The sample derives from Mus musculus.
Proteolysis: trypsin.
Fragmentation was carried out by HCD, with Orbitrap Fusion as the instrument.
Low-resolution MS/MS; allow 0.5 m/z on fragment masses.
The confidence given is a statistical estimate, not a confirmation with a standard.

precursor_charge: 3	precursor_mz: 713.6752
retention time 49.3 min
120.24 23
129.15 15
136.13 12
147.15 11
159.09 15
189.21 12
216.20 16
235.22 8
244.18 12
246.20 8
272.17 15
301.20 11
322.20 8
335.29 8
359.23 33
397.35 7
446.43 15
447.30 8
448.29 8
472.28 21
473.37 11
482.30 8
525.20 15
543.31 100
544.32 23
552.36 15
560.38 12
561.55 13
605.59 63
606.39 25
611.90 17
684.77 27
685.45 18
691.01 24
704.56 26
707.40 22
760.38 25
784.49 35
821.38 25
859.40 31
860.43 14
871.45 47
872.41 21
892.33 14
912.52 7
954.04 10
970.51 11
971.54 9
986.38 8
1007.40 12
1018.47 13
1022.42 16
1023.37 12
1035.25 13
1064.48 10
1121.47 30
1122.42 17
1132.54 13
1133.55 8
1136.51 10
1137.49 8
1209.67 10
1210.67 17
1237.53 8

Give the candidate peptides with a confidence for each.
RQSSTFGGADGGFSAGIPSPDK (99%)

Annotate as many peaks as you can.
imm F at 120.24, a1 or y1-H2O at 129.15, y1 at 147.15, y2-H2O at 244.18, y3 at 359.23, y5 at 543.31, y5 isotope at 544.32, b12-H2O++ at 552.36, b5 at 560.38, b12++ at 561.55, b6 at 707.40, y8 at 784.49, b8 at 821.38, y9 at 871.45, y9 isotope at 872.41, b9 at 892.33, b10 at 1007.40, y10 at 1018.47, b11 at 1064.48, b12 at 1121.47, b12 isotope at 1122.42, y12 at 1132.54, y12 isotope at 1133.55

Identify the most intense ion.
The ion observed at m/z 543.31 is y5. It represents the last 5 residues (PSPDK), charge 1+.

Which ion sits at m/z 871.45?
Peak at m/z 871.45, assigned y9: the last 9 residues (SAGIPSPDK), charge 1+.

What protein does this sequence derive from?
UV radiation resistance-associated protein (Uvrag, Q8K245), residues 479 to 500.

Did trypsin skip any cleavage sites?
1, located after R1.